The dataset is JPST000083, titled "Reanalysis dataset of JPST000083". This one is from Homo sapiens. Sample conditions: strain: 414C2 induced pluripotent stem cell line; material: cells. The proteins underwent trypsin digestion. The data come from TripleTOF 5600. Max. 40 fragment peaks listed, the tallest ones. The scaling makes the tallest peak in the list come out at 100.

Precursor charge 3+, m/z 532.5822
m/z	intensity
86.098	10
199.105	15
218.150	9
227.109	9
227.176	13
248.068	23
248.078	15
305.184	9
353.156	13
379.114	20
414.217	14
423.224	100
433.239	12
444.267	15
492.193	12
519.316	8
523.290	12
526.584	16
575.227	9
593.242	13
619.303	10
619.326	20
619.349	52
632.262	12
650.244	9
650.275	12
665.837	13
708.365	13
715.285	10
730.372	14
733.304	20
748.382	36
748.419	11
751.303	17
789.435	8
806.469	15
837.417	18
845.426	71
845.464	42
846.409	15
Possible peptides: {"SC(cam)MLTGTPESVQSAK": "confident, 99%"}
Mods: carbamidomethylation on C2
Precursor mass error: -5.2 ppm
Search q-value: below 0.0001
Species: Homo sapiens
Observed mass: 1594.725 Da
Stretches of unproven order: S1-C2, S10-V11, A14-K15
Assigned peaks: 86.098 = immonium L/I | 218.150 = y2 | 248.068 = b2 | 305.184 = y3 | 379.114 = b3 | 414.217 = y8-H2O^2 | 423.224 = y8^2 | 433.239 = y4 | 492.193 = b4 | 526.584 = parent-H2O^3 | 575.227 = b5-H2O | 593.242 = b5 | 619.349 = y6 | 632.262 = b6-H2O | 650.275 = b6 | 665.837 = y13-H2O^2 | 730.372 = y7-H2O | 733.304 = b7-H2O | 748.382 = y7 | 751.303 = b7 | 845.426 = y8